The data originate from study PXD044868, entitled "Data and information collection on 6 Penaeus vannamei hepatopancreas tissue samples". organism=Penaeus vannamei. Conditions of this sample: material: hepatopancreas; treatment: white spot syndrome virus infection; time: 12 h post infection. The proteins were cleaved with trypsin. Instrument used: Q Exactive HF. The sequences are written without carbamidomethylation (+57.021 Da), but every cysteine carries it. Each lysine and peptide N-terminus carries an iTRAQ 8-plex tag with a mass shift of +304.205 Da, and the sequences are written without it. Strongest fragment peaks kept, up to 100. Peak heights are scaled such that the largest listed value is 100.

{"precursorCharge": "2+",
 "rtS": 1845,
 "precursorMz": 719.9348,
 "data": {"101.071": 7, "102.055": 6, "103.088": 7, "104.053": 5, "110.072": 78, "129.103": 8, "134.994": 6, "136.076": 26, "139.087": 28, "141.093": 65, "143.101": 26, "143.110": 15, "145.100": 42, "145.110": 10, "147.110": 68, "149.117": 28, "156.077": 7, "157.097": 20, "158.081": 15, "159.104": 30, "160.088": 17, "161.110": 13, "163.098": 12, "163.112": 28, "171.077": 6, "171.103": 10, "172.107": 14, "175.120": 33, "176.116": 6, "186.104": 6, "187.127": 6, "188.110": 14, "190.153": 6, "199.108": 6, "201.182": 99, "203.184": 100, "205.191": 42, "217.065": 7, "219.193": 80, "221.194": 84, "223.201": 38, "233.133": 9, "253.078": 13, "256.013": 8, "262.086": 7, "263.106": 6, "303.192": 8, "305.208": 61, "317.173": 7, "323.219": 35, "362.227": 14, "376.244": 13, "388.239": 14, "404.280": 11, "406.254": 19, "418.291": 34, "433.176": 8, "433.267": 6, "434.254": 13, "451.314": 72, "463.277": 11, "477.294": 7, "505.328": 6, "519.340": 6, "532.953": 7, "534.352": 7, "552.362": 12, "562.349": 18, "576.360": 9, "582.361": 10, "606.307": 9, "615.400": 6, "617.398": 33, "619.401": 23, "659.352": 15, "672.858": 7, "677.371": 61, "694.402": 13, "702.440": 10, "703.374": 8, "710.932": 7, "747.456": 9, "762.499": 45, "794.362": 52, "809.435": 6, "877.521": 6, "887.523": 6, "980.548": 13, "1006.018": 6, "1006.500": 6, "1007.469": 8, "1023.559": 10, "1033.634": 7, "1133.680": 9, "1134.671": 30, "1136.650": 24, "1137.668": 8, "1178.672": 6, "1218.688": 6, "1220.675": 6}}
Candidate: TGVDPLTK
Match confidence: favoured, 75%
Observed mass: 1437.855 Da
Assignments: 451.314 [y1] | 552.362 [y2] | 762.499 [y4] | 877.521 [y5] | 406.254 [b1] | 463.277 [b2] | 562.349 [b3] | 677.371 [b4] | 887.523 [b6] | 659.352 [b4-H2O] | 534.352 [a3] | 710.932 [precursor-H2O++] | 305.208 [tag ion]